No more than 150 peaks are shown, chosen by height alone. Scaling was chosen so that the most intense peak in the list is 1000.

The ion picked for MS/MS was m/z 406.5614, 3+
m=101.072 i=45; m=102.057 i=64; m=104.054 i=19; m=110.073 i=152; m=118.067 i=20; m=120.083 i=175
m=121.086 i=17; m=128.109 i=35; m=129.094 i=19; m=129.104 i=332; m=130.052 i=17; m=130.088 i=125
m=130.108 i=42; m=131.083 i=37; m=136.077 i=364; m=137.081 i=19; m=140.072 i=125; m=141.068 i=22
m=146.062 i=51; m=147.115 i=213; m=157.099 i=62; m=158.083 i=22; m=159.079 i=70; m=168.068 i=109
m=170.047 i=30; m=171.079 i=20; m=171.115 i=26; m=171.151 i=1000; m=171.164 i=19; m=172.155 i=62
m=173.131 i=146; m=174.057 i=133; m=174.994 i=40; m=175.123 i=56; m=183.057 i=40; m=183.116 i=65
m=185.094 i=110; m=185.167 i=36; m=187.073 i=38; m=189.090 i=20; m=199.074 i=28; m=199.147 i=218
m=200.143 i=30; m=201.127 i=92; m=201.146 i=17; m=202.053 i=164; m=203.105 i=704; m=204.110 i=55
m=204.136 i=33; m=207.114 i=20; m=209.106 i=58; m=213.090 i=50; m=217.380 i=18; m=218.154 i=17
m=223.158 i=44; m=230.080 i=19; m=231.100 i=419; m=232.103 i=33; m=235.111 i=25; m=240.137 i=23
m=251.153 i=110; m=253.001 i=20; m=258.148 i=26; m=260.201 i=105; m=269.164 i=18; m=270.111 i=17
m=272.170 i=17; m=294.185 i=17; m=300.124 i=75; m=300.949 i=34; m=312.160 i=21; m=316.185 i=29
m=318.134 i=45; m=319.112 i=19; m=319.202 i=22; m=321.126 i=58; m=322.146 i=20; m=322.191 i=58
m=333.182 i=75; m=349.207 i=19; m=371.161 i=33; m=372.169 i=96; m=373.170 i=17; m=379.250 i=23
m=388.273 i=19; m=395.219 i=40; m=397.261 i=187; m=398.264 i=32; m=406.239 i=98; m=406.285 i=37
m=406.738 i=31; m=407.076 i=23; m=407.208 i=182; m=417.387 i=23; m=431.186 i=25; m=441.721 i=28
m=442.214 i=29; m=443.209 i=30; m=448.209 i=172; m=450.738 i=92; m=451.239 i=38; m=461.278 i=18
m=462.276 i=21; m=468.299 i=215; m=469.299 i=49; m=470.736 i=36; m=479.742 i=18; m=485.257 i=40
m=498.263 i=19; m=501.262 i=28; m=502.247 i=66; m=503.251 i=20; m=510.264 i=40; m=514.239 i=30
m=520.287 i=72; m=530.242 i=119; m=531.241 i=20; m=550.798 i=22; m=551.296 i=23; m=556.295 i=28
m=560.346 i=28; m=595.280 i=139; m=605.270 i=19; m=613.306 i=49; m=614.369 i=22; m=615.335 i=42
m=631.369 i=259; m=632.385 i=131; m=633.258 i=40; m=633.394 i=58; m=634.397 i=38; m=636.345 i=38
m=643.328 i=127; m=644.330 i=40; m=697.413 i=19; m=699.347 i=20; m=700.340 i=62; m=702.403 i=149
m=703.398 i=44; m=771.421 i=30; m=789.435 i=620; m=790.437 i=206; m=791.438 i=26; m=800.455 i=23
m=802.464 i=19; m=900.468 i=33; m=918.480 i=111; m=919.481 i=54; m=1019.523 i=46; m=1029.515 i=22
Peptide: VVTESAYAHLK
Posterior probability: 0.99
Elemental formula: C55H88N14O17
Precursor mass error: +14.1 ppm
Matched intensity: 48%
Ions assigned:
102.057 → imm E
110.073 → imm H
129.104 → y1-H2O
130.088 → y1-NH3
130.108 → y1-H2O isotope
136.077 → imm Y
137.081 → imm Y isotope
147.115 → y1
171.151 → a2
172.155 → a2 isotope
199.147 → b2
260.201 → y2
300.124 → TES-H2O internal
316.185 → y5^2+
318.134 → TES internal
322.146 → SAY internal
322.191 → AHL internal
372.169 → YAH internal
373.170 → YAH internal isotope
379.250 → y3-H2O
395.219 → y7^2+
397.261 → y3
398.264 → y3 isotope
443.209 → AYAH internal
450.738 → y8-H2O^2+
451.239 → y8-H2O^2+ isotope
468.299 → y4
469.299 → y4 isotope
470.736 → b9-H2O^2+
479.742 → b9^2+
485.257 → YAHL internal
498.263 → b5-H2O
501.262 → y9-H2O^2+
510.264 → y9^2+
550.798 → y10-H2O^2+
551.296 → y10-H2O^2+ isotope
631.369 → y5
702.403 → y6
771.421 → y7-H2O
789.435 → y7
790.437 → y7 isotope
791.438 → y7 2nd isotope
900.468 → y8-H2O
918.480 → y8
919.481 → y8 isotope
1019.523 → y9

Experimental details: Proteolytic enzyme: trypsin. Instrument and fragmentation method: Q Exactive HF-X, HCD.